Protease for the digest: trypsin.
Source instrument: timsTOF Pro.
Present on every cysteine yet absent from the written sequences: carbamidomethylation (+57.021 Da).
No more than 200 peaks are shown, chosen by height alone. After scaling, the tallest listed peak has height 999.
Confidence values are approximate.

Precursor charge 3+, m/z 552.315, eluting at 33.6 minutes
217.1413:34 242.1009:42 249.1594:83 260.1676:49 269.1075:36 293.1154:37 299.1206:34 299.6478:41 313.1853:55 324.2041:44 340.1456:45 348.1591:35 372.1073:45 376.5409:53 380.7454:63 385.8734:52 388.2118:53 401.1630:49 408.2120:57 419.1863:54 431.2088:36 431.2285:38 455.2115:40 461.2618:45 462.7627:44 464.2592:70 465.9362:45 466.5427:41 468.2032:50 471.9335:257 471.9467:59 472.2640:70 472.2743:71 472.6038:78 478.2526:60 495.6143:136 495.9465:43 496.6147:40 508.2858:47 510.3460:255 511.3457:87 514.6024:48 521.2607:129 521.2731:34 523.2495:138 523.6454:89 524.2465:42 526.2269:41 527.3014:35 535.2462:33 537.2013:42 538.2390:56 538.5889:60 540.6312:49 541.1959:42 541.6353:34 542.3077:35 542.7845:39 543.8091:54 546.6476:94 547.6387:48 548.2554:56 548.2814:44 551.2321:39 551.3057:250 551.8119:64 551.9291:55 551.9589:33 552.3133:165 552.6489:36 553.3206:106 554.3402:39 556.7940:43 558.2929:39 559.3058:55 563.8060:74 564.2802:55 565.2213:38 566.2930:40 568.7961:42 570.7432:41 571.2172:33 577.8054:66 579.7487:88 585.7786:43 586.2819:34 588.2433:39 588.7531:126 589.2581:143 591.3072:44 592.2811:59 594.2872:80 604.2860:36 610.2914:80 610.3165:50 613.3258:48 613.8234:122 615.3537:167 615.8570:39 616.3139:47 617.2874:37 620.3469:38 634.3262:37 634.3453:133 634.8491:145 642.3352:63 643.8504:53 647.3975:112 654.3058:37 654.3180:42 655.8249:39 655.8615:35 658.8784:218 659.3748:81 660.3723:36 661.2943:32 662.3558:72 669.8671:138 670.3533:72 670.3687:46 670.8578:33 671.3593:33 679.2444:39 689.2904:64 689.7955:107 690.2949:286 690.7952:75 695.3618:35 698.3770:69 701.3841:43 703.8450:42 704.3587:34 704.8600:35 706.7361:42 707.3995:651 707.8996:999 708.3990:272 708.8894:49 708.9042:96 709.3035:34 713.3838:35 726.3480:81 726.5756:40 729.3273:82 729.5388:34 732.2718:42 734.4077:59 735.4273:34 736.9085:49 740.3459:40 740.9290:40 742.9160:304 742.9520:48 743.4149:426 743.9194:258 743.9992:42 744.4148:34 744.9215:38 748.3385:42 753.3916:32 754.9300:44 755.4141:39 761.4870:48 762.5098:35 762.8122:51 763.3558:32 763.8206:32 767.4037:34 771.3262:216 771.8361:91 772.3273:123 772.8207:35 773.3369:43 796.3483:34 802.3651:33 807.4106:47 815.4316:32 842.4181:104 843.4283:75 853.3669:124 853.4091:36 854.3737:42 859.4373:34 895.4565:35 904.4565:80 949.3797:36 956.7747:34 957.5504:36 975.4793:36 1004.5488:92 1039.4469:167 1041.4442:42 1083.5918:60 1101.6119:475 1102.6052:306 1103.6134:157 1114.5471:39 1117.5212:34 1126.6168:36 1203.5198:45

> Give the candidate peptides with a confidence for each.
GLAPSKPEDLHHLIK
Estimated confidence: firm, 99%

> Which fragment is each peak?
313.1853 → PSK internal
324.2041 → y(5)^2
380.7454 → y(6)^2
388.2118 → LHH internal
455.2115 → PEDL internal
471.9335 → y(12)^3
472.2640 → y(12)^3 isotope
495.6143 → y(13)^3
495.9465 → y(13)^3 isotope
510.3460 → y(4)
511.3457 → y(4) isotope
542.3077 → y(9)-H2O^2
542.7845 → y(9)-NH3^2
546.6476 → p-NH3^3
552.3133 → p^3
552.6489 → p^3 isotope
554.3402 → b(6)
615.3537 → y(10)^2
615.8570 → y(10)^2 isotope
634.3453 → b(7)-NH3
647.3975 → y(5)
658.8784 → y(11)^2
659.3748 → y(11)^2 isotope
698.3770 → b(13)^2
707.3995 → y(12)^2
707.8996 → y(12)^2 isotope
708.3990 → y(12)^2 2nd isotope
708.9042 → y(12)^2 3rd isotope
734.4077 → y(13)-NH3^2
742.9160 → y(13)^2
743.4149 → y(13)^2 isotope
743.9194 → y(13)^2 2nd isotope
744.4148 → y(13)^2 3rd isotope
754.9300 → b(14)^2
895.4565 → b(9)
1004.5488 → y(8)
1083.5918 → y(9)-H2O
1101.6119 → y(9)
Likely also present: IYAMHWGSDASSSSR, charge 3, m/z 552.25; its peaks: y(5) 523.2495, y(6) 594.2872, y(8) 796.3483, y(9) 853.3669, y(10) 1039.4469